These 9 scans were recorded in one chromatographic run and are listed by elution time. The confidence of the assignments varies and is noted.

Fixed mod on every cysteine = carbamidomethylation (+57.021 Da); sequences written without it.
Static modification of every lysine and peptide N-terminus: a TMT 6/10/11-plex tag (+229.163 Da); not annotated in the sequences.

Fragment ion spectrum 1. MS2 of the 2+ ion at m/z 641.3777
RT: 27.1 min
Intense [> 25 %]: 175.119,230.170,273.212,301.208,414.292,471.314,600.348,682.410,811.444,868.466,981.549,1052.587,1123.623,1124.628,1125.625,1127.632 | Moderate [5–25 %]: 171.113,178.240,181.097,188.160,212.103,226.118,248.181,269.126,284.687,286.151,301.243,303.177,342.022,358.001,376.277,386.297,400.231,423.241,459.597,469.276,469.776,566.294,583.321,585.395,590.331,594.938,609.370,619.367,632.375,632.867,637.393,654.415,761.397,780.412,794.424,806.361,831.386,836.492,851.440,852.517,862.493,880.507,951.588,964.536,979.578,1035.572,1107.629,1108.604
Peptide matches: no reliable match

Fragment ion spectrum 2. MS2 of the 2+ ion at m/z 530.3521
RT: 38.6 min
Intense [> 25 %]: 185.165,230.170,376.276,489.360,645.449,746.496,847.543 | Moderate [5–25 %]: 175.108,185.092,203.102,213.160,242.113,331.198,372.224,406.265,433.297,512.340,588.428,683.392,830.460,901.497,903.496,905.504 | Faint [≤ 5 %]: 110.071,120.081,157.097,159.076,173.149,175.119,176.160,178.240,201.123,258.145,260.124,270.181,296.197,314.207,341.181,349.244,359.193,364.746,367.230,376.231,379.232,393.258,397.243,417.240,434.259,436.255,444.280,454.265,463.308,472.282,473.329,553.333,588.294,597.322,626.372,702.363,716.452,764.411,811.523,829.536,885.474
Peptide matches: unassigned

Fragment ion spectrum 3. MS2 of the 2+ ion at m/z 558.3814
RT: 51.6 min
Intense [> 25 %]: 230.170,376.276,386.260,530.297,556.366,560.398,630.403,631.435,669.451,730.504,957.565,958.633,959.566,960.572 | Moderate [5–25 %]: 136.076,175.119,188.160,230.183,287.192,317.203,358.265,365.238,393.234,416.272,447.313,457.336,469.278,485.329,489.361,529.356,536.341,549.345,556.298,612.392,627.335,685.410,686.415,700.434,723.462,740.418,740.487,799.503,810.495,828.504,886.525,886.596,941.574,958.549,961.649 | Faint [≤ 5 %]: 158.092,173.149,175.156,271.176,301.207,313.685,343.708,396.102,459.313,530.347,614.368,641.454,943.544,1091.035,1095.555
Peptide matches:
1. GVVALAK (confidence 85%)
2. none of these (confidence 15%)
Ion assignments: whole tag 230.170, b1 287.192, a2 358.265, y1 376.276, b2 386.260, y2 447.313, a3 457.336, b3 485.329, b4 556.366, y3 560.398, y4 631.435, a5 641.454, b5 669.451, y5 730.504, b6 740.487

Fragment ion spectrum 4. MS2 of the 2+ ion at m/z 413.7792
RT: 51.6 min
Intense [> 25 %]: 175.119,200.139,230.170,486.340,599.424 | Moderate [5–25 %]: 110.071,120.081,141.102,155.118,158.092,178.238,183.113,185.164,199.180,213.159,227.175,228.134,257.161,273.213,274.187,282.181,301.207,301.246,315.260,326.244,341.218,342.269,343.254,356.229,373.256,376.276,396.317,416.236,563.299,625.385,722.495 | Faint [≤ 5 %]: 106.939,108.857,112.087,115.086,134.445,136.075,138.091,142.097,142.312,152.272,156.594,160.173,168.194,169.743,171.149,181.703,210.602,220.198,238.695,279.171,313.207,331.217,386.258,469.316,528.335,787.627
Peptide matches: none found

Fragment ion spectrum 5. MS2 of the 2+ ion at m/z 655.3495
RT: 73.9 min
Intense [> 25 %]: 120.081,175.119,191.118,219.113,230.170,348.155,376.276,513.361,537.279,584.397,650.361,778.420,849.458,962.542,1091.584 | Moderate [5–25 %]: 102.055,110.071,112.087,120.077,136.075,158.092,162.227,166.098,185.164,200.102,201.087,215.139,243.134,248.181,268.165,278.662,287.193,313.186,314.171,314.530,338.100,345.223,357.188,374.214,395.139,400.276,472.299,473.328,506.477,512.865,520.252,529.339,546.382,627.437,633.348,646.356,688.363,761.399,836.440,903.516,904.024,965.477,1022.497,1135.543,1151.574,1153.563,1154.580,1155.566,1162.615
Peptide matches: not identified

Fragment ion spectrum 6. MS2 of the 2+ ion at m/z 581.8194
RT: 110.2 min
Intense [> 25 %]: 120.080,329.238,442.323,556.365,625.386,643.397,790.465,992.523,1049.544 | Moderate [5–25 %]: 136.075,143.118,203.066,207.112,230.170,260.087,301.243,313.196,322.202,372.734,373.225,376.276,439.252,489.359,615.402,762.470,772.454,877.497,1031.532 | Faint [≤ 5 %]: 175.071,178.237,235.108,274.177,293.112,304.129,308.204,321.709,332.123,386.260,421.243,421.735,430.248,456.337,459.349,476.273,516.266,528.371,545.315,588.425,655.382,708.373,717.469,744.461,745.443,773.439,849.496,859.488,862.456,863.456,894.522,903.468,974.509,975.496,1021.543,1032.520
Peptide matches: no peptide assigned

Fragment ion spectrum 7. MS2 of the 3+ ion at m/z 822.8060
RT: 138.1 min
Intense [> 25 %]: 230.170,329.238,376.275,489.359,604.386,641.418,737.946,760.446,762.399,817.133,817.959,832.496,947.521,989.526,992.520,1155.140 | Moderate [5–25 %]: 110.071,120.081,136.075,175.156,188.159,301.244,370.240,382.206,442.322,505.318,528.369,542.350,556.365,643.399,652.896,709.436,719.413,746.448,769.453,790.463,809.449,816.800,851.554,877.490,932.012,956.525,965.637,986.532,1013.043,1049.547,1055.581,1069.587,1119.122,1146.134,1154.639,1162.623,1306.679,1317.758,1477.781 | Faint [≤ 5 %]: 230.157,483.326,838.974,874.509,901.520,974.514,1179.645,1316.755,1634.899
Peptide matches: unassigned

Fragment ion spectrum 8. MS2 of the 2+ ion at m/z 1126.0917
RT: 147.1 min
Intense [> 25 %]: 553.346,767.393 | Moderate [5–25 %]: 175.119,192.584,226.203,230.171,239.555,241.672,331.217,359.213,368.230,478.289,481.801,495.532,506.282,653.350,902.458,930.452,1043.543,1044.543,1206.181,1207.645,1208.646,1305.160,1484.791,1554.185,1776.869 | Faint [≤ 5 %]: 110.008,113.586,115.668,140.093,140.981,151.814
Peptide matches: no peptide assigned
Part of the spectrum fits: EFFNYLPLSNQDPAPIR (2+, m/z 1125.59): y1 175.119, b2 506.282, y5 553.346, b3 653.350, b4 767.393, b5 930.452, b6 1043.543, y11 1207.645

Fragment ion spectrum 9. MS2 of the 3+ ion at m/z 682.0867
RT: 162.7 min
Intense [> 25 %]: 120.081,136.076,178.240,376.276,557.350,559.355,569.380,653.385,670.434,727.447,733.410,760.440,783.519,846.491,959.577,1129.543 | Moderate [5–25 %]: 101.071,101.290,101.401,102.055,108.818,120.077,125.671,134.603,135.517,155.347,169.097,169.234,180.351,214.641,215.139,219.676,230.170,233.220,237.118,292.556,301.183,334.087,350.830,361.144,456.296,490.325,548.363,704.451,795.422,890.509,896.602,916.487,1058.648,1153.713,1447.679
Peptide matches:
1. IFNELLVLLPDTAK (confidence 95%)
Ion assignments: imm. E 102.055, imm. F 120.081, whole tag 230.170, y1 376.276, b2 490.325, y3 548.363, b4 733.410, y5 760.440, b5 846.491, b6 959.577, b7 1058.648, b8-H2O 1153.713

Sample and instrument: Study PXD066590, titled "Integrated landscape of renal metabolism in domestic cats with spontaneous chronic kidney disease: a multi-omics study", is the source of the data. Species: Felis catus. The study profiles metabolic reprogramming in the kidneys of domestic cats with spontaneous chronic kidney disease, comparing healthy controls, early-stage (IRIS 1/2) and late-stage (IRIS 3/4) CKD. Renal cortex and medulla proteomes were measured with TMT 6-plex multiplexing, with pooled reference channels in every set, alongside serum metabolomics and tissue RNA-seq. Recorded for this sample: material: kidney medulla. The proteins underwent trypsin digestion. The spectra were recorded on Orbitrap Fusion Lumos.